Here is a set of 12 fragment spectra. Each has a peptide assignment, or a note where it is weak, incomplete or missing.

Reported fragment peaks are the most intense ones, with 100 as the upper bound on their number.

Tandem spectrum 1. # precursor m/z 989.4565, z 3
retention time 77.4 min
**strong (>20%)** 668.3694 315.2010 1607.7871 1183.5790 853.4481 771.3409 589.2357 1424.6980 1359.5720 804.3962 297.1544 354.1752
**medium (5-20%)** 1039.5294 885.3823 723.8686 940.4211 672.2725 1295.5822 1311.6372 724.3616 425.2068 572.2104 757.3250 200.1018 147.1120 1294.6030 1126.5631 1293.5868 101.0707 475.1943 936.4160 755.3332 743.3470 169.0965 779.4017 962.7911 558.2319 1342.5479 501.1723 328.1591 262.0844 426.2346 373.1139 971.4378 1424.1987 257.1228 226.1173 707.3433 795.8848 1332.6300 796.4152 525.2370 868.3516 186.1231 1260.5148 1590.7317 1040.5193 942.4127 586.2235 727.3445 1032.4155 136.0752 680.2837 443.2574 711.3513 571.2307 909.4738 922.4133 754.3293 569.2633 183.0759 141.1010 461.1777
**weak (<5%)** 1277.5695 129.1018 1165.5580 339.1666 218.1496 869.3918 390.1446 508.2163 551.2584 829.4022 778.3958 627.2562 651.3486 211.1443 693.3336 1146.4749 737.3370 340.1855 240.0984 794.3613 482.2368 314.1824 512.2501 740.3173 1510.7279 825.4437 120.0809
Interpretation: AQQGGM(+15.99)PAQGGM(+15.99)NVPAQQGSWGQPQQPAK [0.99]
Molecular formula: C123H192N40O42S2
From protein: Single-stranded DNA-binding protein (ssb, Q9KUW2)
Protein positions: 118-146
Organism: Vibrio cholerae
Annotation:
147.1120 → y1
218.1496 → y2
315.2010 → y3
443.2574 → y4
668.3694 → y6
853.4481 → y8
1039.5294 → y9
1126.5631 → y10
1183.5790 → y11
1311.6372 → y12
1510.7279 → y14
1607.7871 → y15
804.3962 → y15^2
200.1018 → b2
328.1591 → b3
589.2357 → b6
757.3250 → b8
885.3823 → b9
942.4127 → b10
1260.5148 → b13
1359.5720 → b14
129.1018 → y1-18
426.2346 → y4-17
651.3486 → y6-17
779.4017 → y7-17
1165.5580 → y11-18
1294.6030 → y12-17
711.3513 → y13-18^2
795.8848 → y15-17^2
183.0759 → b2-17
525.2370 → b6-64
571.2307 → b6-18
572.2104 → b6-17
868.3516 → b9-17
1342.5479 → b14-17
141.1010 → internal PA-28
169.0965 → internal PA
226.1173 → internal QP
257.1228 → internal QQ
262.0844 → internal M(+15.99)N
297.1544 → internal PAQ
354.1752 → internal QPQ
390.1446 → internal QGGM(+15.99)
482.2368 → internal QPQQ
558.2319 → internal PAQGGM(+15.99)
569.2633 → internal PAQQGS
101.0707 → imm(Q)

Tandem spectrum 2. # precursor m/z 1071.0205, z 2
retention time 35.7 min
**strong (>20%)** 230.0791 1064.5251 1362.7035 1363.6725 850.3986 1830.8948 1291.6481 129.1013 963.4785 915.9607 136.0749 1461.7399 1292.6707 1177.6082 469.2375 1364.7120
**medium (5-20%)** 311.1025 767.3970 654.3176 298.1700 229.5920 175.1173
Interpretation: YM(+15.99)PSGGAVANITIATSETWR [0.90]
Molecular formula: C93H145N25O31S
From protein: Single-stranded DNA-binding protein (ssb, Q9KUW2)
Protein positions: 23-42
Organism: Vibrio cholerae
Annotation:
175.1173 → y1
850.3986 → y7
963.4785 → y8
1064.5251 → y9
1177.6082 → y10
1291.6481 → y11
915.9607 → y18^2
311.1025 → b2
469.2375 → internal PSGGAV
136.0749 → imm(Y)

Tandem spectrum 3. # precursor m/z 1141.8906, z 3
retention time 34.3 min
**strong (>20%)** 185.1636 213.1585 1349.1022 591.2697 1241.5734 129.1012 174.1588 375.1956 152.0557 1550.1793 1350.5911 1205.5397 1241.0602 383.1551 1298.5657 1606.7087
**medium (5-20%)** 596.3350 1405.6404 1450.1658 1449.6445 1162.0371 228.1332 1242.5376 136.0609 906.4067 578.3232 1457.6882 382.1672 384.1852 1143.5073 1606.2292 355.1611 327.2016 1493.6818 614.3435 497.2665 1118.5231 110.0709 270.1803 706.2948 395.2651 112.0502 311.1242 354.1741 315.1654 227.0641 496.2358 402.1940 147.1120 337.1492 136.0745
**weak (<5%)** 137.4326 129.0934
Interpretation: VILGGSSITDASSSADEYGRPQVNISLDSEGGNK [0.90]
Molecular formula: C142H231N41O57
From protein: Protein translocase subunit SecD (secD, Q9KTY7)
Protein positions: 321-354
Organism: Vibrio cholerae
Annotation:
147.1120 → y1
375.1956 → y4
591.2697 → y6
706.2948 → y7
906.4067 → y9
1457.6882 → y14
1118.5231 → y21^2
1162.0371 → y22^2
1205.5397 → y23^2
1241.0602 → y24^2
1298.5657 → y25^2
1349.1022 → y26^2
1405.6404 → y27^2
1606.2292 → y32^2
213.1585 → b2
614.3435 → b7
129.1012 → y1-18
596.3350 → b7-18
185.1636 → a2
228.1332 → internal QV
315.1654 → internal NIS
327.2016 → internal VNI
136.0745 → imm(Y)

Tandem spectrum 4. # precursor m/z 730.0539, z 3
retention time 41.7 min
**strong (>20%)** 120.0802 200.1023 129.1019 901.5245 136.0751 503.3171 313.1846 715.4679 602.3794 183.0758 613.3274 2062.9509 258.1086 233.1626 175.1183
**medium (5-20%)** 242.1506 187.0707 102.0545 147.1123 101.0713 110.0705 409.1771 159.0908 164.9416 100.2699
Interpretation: AQIVEQFIDNEGELVTGVVK [0.90]
Molecular formula: C97H158N24O33
From protein: Transcription termination/antitermination protein NusA (nusA, Q9KU81)
Protein positions: 124-143
Organism: Vibrio cholerae
Annotation:
147.1123 → y1
503.3171 → y5
602.3794 → y6
715.4679 → y7
901.5245 → y9
200.1023 → b2
313.1846 → b3
129.1019 → y1-18
183.0758 → b2-17
187.0707 → internal EG
242.1506 → internal QI
258.1086 → internal EQ
101.0713 → imm(Q)
102.0545 → imm(E)
120.0802 → imm(F)

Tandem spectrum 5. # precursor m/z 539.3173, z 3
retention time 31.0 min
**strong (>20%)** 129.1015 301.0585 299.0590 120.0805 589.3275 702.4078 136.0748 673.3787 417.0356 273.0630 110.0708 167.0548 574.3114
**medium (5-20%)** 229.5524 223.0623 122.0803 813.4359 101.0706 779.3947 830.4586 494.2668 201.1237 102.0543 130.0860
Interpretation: KTSVGTVIQIGGNITK [0.90]
Molecular formula: C70H126N20O23
From protein: Cell division protein FtsZ (ftsZ, Q9KPH1)
Protein positions: 52-67
Organism: Vibrio cholerae
Annotation:
589.3275 → y6
702.4078 → y7
830.4586 → y8
574.3114 → b6
673.3787 → b7
129.1015 → y1-18
130.0860 → y1-17
813.4359 → y8-17
101.0706 → imm(Q)

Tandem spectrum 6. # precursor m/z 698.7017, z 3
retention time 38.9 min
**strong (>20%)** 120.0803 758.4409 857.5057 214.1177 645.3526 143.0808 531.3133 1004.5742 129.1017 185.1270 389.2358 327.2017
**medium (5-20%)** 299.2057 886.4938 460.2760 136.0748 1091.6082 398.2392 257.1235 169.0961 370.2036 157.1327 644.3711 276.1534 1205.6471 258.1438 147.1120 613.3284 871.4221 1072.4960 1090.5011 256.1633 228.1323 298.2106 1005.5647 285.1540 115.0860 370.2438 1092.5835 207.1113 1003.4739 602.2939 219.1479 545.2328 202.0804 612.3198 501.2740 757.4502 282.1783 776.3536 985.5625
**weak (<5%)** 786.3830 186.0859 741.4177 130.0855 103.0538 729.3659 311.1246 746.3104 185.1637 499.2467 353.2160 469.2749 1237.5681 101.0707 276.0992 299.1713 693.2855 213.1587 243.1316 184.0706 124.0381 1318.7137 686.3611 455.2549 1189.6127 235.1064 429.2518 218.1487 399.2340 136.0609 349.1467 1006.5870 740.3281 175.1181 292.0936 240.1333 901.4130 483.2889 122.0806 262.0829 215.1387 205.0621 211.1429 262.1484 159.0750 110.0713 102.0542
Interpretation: AAALAGM(+15.99)SSINSFVLNAAIEK [0.99]
Molecular formula: C91H152N24O30S
From protein: DUF1778 domain-containing protein (VC_A0319, Q9K2J6)
Protein positions: 23-43
Organism: Vibrio cholerae
Annotation:
147.1120 → y1
276.1534 → y2
389.2358 → y3
460.2760 → y4
531.3133 → y5
645.3526 → y6
758.4409 → y7
857.5057 → y8
429.2518 → y8^2
1004.5742 → y9
1091.6082 → y10
1205.6471 → y11
1318.7137 → y12
143.0808 → b2
214.1177 → b3
327.2017 → b4
398.2392 → b5
455.2549 → b6
602.2939 → b7
776.3536 → b9
1003.4739 → b11
1090.5011 → b12
1237.5681 → b13
129.1017 → y1-18
130.0855 → y1-17
258.1438 → y2-18
741.4177 → y7-17
871.4221 → b10-18
1072.4960 → b12-18
115.0860 → a2
299.2057 → a4
370.2438 → a5
157.1327 → internal AL-28
184.0706 → internal NS-18
185.1270 → internal AL
185.1637 → internal VL-28
186.0859 → internal NA
202.0804 → internal NS
205.0621 → internal GM(+15.99)
207.1113 → internal SF-28
213.1587 → internal VL
215.1387 → internal IE-28
228.1323 → internal IN
235.1064 → internal SF
243.1316 → internal IE
256.1633 → internal AAL
257.1235 → internal NAA
276.0992 → internal AGM(+15.99)
292.0936 → internal GM(+15.99)S
299.1713 → internal LNA
349.1467 → internal NSF
370.2036 → internal LNAA
102.0542 → imm(E)
120.0803 → imm(F)

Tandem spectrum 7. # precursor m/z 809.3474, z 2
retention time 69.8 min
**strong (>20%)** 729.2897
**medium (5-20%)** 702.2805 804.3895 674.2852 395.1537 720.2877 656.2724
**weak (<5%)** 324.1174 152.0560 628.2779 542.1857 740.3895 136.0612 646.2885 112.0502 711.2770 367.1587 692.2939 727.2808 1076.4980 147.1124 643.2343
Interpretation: not identified

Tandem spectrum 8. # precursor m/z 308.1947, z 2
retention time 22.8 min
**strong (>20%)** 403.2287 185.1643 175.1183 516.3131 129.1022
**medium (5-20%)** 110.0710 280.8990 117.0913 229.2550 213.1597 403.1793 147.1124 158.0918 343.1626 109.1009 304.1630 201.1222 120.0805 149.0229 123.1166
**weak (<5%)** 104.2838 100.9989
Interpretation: not identified

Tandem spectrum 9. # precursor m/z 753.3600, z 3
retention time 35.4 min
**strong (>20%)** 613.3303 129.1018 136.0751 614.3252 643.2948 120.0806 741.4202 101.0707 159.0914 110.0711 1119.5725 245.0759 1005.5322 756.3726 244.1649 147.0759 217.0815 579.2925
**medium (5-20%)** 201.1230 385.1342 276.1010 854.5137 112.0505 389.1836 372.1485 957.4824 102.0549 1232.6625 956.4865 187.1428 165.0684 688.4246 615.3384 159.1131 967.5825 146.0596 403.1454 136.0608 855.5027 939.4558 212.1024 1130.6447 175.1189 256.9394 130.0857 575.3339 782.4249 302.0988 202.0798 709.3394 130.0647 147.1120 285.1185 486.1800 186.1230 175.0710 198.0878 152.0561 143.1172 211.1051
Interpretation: DEGTITIDDNDISILPM(+15.99)HSR [0.90]
Molecular formula: C93H152N26O37S
From protein: Lipopolysaccharide export system ATP-binding protein LptB (VC_2528, H9L4Q7)
Protein positions: 56-75
Organism: Vibrio cholerae
Annotation:
175.1189 → y1
643.2948 → y5
756.3726 → y6
956.4865 → y8
245.0759 → b2
302.0988 → b3
403.1454 → b4
939.4558 → y8-17
385.1342 → b4-18
217.0815 → a2
102.0549 → imm(E)
110.0711 → imm(H)
957.4824 → y8 isotope

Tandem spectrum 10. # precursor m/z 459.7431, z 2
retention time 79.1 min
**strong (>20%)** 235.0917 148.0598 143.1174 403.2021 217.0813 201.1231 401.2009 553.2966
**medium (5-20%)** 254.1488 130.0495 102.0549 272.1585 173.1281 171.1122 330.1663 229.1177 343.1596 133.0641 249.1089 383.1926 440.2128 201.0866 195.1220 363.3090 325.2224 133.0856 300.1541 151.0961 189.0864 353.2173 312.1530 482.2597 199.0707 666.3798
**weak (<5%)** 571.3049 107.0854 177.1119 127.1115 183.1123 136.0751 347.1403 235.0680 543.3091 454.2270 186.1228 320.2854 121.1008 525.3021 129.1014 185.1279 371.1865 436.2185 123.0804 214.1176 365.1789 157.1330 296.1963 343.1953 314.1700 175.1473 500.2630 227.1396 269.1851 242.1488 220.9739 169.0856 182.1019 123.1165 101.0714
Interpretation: GLTVEAISE [0.90]
Molecular formula: C39H67N9O16
From protein: Small ribosomal subunit protein uS5 (rpsE, Q9KP01)
Protein positions: 159-167
Organism: Vibrio cholerae
Annotation:
148.0598 → y1
235.0917 → y2
171.1122 → b2
272.1585 → b3
500.2630 → b5
571.3049 → b6
130.0495 → y1-18
217.0813 → y2-18
330.1663 → y3-18
401.2009 → y4-18
254.1488 → b3-18
353.2173 → b4-18
482.2597 → b5-18
553.2966 → b6-18
666.3798 → b7-18
143.1174 → a2
543.3091 → a6
157.1330 → internal AI-28
173.1281 → internal TV-28
183.1123 → internal TV-18
185.1279 → internal AI
201.0866 → internal EA
201.1231 → internal TV
229.1177 → internal VE
300.1541 → internal VEA
314.1700 → internal EAI
102.0549 → imm(E)

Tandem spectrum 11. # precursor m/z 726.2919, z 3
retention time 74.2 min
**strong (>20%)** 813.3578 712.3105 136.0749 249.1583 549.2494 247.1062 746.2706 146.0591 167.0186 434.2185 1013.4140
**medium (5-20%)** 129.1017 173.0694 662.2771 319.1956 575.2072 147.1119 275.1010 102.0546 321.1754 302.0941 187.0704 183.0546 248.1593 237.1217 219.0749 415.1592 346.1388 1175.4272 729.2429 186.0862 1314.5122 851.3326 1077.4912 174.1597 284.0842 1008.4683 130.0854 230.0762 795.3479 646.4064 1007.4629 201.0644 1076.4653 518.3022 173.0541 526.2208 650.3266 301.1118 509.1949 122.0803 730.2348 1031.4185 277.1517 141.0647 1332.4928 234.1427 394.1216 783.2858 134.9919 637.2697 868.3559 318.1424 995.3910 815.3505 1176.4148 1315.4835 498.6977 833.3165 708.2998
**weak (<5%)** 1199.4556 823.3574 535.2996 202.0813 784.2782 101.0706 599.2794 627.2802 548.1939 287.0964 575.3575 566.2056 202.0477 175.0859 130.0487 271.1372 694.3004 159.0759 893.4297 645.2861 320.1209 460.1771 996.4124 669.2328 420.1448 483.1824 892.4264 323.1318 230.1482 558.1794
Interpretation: no confident match

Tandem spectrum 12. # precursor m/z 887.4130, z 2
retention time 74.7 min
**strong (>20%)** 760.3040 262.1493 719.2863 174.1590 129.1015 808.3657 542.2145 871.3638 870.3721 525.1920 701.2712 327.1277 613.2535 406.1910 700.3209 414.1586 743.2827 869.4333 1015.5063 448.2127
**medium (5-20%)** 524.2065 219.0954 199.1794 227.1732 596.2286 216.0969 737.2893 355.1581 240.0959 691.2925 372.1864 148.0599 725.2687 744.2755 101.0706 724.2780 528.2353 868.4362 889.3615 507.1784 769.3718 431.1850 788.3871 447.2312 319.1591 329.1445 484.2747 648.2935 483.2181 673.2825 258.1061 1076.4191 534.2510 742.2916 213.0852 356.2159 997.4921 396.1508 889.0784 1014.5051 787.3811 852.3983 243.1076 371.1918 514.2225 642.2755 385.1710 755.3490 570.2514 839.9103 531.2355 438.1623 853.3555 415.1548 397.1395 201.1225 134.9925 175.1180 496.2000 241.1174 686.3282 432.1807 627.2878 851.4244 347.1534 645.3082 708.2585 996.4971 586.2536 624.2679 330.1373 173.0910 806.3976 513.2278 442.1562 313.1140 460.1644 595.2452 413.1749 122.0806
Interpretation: LLEQSDTVQPDNSQAE [0.99]
Molecular formula: C72H116N20O32
From protein: UDP-3-O-acylglucosamine N-acyltransferase (lpxD, Q9KPW2)
Protein positions: 336-351
Organism: Vibrio cholerae
Annotation:
148.0599 → y1
219.0954 → y2
347.1534 → y3
760.3040 → y7
227.1732 → b2
356.2159 → b3
484.2747 → b4
686.3282 → b6
787.3811 → b7
1014.5051 → b9
329.1445 → y3-18
742.2916 → y7-18
743.2827 → y7-17
769.3718 → b7-18
868.4362 → b8-18
869.4333 → b8-17
996.4971 → b9-18
997.4921 → b9-17
199.1794 → a2
327.1277 → internal PDN
330.1373 → internal NSQ
371.1918 → internal LEQ
414.1586 → internal PDNS
460.1644 → internal EQSD
542.2145 → internal PDNSQ
613.2535 → internal PDNSQA
101.0706 → imm(Q)

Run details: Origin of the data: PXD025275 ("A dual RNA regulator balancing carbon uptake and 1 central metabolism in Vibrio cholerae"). Sample organism: Vibrio cholerae O1 biovar El Tor str. N16961. Co-immunoprecipitation proteomics to identify proteins binding the small protein VcdP in Vibrio cholerae. Wild-type cells carrying an empty vector control or a SPA-tagged VcdP over-expression plasmid were pulled down with anti-FLAG antibody, in three replicates each. Recorded for this sample: material: cell lysate immunoprecipitate; genotype: wild type with empty vector control; treatment: anti-FLAG pull-down; medium: LB; time: mid-log phase. The proteins had been digested by trypsin. Spectra were acquired by HCD fragmentation; the instrument was Q Exactive Plus.